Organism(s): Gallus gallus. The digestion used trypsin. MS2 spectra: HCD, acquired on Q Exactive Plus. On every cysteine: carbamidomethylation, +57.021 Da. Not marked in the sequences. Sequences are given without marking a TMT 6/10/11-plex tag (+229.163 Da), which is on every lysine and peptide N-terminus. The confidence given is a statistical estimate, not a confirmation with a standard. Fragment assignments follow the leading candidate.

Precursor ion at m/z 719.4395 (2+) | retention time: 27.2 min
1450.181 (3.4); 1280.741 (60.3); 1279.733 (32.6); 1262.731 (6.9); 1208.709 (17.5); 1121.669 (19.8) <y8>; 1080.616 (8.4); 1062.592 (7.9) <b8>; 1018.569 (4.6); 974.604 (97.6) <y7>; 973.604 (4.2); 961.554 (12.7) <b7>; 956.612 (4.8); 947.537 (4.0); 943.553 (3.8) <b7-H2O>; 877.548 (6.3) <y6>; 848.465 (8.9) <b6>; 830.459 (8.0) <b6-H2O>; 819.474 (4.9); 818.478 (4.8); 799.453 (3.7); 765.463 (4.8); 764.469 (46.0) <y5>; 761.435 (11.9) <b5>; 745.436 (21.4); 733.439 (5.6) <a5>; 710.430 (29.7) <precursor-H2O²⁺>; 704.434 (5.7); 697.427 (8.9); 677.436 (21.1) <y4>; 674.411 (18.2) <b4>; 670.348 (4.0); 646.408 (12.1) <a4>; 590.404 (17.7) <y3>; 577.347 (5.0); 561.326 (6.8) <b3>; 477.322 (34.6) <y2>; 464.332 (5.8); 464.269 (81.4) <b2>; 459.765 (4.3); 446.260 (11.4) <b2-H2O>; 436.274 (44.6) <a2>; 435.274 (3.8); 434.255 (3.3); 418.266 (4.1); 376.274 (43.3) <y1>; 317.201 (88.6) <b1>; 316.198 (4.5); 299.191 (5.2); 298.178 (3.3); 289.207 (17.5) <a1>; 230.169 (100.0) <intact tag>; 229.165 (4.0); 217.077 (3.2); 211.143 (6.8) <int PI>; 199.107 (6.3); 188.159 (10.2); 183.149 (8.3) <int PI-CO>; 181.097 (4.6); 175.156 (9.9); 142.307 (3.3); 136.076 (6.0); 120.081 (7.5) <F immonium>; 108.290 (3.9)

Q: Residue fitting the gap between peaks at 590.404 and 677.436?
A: Observed difference: 87.032. Matching residue: serine (S). Residue mass: 87.032.

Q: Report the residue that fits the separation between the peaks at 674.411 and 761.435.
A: gap=87.024; residue=serine (S); residue mass=87.032

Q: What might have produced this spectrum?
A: SFPISSLTK
Confidence: 0.99